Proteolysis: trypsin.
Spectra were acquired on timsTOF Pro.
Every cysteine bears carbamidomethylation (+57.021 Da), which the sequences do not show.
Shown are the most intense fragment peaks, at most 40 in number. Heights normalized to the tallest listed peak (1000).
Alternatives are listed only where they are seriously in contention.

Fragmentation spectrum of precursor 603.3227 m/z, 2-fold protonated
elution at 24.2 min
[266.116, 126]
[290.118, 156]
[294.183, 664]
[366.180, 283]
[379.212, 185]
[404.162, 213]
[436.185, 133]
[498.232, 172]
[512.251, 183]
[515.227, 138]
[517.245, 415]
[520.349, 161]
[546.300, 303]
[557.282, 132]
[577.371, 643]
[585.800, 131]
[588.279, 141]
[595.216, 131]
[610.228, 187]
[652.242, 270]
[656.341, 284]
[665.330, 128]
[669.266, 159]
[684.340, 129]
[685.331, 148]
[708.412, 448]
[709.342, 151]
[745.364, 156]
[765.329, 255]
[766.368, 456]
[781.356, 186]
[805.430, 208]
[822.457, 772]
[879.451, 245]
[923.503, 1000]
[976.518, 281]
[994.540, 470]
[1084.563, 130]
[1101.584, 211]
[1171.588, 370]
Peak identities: 923.503 is y8; 822.457 is y7; 294.183 is y2; 577.371 is y5; 994.540 is y9; 708.412 is y6; 546.300 is y10++; 366.180 is b4-H2O; 404.162 is internal-TNMG; 805.430 is y7-NH3; 498.232 is b5; 520.349 is y4; 669.266 is b7-NH3; 515.227 is internal-PATNM; 266.116 is b3-NH3
Interpretation: NPATNMGLIFK, probability 0.99
Theoretical neutral mass: 1204.6274 Da
Precursor error: +2.8 ppm
Backbone bonds with an ion: 8 of 10
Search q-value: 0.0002
Order taken from the database: F10-K11